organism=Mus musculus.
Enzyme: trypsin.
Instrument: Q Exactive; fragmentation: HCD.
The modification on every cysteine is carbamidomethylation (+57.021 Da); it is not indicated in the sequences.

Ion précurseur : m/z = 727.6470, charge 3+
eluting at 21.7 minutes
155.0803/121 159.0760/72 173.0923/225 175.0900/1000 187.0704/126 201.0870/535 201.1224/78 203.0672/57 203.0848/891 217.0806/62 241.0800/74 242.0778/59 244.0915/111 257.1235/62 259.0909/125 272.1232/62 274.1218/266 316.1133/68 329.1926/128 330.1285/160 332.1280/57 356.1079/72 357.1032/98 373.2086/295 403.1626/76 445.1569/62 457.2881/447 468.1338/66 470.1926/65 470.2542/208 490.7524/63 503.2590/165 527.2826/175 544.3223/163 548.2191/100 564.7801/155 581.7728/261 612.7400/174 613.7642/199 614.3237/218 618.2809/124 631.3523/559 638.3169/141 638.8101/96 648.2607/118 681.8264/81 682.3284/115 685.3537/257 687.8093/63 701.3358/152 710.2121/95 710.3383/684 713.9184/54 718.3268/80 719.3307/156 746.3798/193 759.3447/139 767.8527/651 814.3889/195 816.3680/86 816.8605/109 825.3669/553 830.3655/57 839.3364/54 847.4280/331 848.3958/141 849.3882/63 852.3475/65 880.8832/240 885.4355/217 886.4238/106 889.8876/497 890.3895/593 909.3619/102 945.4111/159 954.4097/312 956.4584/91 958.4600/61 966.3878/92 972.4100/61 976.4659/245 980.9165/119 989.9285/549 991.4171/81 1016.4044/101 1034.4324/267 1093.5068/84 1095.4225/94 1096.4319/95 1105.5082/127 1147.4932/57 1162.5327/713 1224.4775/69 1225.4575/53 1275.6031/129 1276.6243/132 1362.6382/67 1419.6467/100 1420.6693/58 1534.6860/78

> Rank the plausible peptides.
#1 AMAEEDN[+0.9840]GSIGEETDSSPGRK 99%

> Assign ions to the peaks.
457.2881	y4
544.3223	y5
631.3523	y6
746.3798	y7
847.4280	y8
976.4659	y9
1105.5082	y10
1162.5327	y11
581.7728	y11++
638.3169	y12++
1362.6382	y13
681.8264	y13++
710.3383	y14++
1534.6860	y15
767.8527	y15++
825.3669	y16++
889.8876	y17++
954.4097	y18++
989.9285	y19++
203.0848	b2
274.1218	b3
403.1626	b4
614.3237	y6-NH3
958.4600	y9-H2O
701.3358	y14-H2O++
759.3447	y15-NH3++
816.3680	y16-H2O++
816.8605	y16-NH3++
880.8832	y17-H2O++
945.4111	y18-H2O++
980.9165	y19-H2O++
175.0900	a2
155.0803	int. PG
159.0760	int. GE-CO
173.0923	int. AE-CO
187.0704	int. GE
201.0870	int. AE
201.1224	int. SI
203.0672	int. DS
217.0806	int. TD
241.0800	int. EE-H2O
259.0909	int. EE
272.1232	int. SSP
316.1133	int. GEE
330.1285	int. AEE
332.1280	int. MAE
445.1569	int. AEED
682.3284	y13++ 13C
890.3895	y17++ 13C

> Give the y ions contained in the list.
y4, y5, y6, y7, y8, y9, y10, y11, y12, y13, y14, y15, y16, y17, y18 and y19.